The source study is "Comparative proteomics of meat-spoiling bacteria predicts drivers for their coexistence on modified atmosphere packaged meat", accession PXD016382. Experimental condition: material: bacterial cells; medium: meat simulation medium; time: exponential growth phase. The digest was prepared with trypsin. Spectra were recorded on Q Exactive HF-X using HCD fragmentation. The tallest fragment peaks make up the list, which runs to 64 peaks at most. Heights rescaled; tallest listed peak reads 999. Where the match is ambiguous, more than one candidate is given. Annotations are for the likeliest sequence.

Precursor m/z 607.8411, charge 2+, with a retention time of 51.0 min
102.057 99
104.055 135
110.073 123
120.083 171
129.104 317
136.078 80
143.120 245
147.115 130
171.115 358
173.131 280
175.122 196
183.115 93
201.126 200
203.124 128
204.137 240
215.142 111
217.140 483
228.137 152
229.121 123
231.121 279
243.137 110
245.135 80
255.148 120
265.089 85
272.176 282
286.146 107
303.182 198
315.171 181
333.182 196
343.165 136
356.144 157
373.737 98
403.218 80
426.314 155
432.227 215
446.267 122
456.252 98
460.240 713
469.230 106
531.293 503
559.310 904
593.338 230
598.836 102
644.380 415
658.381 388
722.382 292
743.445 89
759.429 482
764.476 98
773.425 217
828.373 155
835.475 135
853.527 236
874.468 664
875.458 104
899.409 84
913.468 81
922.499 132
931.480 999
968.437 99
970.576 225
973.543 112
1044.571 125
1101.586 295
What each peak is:
175.122  y1
272.176  y2
403.218  y3
460.240  y4
559.310  y5
658.381  y6
759.429  y7
931.480  y9
1044.571  y10
1101.586  y11
171.115  b2
456.252  b5
255.148  y2-NH3
913.468  y9-H2O
143.120  a2
598.836  precursor-H2O++
228.137  GLG internal
286.146  LGD internal
343.165  GLGD internal
104.055  immonium M
Shortlist:
1. LGLGDTVVGMPR (0.99)
Elemental formula: C52H91N15O16S
Intensity explained: 42%
Cleavages seen: 10 of 11
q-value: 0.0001
Observed mass: 1213.668 Da
Order not shown by the fragments: G4-D5
Probably mixed in: MSHISTGGGASLEFIEGK, 3+, precursor 607.64. Ions: y1 147.115, y2 204.137, y3 333.182, b3 356.144, y4 446.267, b4 469.230, y5 593.338, y6 722.382, b9 828.373, y8 922.499